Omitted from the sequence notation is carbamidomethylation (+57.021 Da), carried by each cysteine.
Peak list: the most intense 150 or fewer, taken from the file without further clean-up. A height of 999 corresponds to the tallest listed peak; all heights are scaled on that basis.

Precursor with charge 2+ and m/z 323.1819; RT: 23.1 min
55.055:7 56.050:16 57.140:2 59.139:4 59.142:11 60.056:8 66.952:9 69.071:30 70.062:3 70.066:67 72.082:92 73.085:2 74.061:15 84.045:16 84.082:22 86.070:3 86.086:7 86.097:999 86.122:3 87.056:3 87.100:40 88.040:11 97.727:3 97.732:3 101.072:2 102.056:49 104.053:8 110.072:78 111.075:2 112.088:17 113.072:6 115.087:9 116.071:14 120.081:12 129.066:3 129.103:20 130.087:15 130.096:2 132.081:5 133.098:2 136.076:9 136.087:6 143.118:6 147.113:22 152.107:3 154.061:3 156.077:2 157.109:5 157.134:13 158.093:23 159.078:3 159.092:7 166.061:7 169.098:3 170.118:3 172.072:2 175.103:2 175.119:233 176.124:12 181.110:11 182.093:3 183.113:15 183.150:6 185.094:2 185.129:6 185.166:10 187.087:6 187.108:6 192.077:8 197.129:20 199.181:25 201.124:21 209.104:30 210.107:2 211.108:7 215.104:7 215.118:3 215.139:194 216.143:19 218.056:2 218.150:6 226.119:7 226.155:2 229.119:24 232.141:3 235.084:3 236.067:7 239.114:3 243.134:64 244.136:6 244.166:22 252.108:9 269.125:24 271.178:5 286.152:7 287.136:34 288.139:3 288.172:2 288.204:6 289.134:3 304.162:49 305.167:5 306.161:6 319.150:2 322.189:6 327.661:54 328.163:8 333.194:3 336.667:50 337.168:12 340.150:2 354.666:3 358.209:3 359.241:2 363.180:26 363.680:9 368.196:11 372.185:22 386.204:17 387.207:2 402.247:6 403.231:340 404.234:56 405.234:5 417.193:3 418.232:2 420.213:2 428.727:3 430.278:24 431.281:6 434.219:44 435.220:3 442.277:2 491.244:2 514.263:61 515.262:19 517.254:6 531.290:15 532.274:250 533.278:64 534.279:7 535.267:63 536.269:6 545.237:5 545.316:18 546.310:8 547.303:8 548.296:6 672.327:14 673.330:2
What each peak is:
147.113	y1
218.150	y2
403.231	y5
532.274	y6
243.134	b2
129.103	y1-H2O
130.087	y1-NH3
201.124	y2-NH3
271.178	y3-H2O
386.204	y5-NH3
514.263	y6-H2O
215.139	a2
101.072	internal GA-CO
129.066	internal GA
84.045	Imm-E-H2O
84.082	Imm-K-NH3
86.097	Imm-L/I
102.056	Imm-E
87.100	Imm-L/I iso1
216.143	a2 iso1
244.136	b2 iso1
387.207	y5-NH3 iso1
404.234	y5 iso1
405.234	y5 iso2
515.262	y6-H2O iso1
533.278	y6 iso1
534.279	y6 iso2
Sequence: LEGGAAK
Confidence: leaning, 70%
Alternative assignments: something unlisted (doubtful, 30%)

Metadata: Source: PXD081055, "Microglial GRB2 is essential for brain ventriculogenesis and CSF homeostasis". Origin (species): Mus musculus. Whole brain lysed in RIPA, reduced, alkylated, chloroform/methanol precipitated, LysC/trypsin digested, C18 desalted; nanoLC (nanoACQUITY C18, 180 min gradient) on Q Exactive Plus, data-dependent top-20 HCD, label-free quantification. Sample details: material: whole brain; genotype: wild type (Grb2 fl/fl control). Proteolysis: trypsin. Note that the data were acquired on Q Exactive Plus with HCD fragmentation.